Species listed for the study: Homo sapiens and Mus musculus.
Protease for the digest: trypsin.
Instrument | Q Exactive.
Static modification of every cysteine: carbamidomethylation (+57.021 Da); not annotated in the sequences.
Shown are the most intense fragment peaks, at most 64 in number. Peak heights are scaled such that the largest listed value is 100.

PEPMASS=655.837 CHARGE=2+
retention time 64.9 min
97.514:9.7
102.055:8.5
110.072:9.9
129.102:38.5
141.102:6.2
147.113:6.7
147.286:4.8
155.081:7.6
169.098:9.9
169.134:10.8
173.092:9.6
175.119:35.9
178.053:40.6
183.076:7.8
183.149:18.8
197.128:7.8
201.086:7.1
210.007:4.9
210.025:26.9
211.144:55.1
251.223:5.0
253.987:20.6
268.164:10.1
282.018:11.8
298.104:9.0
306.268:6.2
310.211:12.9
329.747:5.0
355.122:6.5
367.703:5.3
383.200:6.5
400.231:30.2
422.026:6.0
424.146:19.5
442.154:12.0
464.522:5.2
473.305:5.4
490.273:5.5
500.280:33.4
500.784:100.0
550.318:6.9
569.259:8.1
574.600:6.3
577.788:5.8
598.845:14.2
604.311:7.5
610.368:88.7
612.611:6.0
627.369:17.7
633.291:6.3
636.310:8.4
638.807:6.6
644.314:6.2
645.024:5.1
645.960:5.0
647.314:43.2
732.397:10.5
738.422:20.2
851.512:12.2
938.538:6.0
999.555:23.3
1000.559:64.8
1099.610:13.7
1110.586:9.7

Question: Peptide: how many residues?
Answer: The peptide has 12 residues.

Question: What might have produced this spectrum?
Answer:
- EADGSLQPLPQR - 0.99

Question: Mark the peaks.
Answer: 175.119 y1, 400.231 y3, 610.368 y5, 738.422 y6, 851.512 y7, 938.538 y8, 1110.586 y10, 201.086 b2, 383.200 y3-NH3, 183.076 b2-H2O, 298.104 b3-H2O, 355.122 b4-H2O, 442.154 b5-H2O, 102.055 a1, 173.092 a2, 647.314 parent-NH3++

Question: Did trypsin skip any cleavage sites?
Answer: No, none.

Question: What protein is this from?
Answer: Alanine--tRNA ligase, mitochondrial (AARS2, Q5JTZ9, Homo sapiens), residues 251 to 262.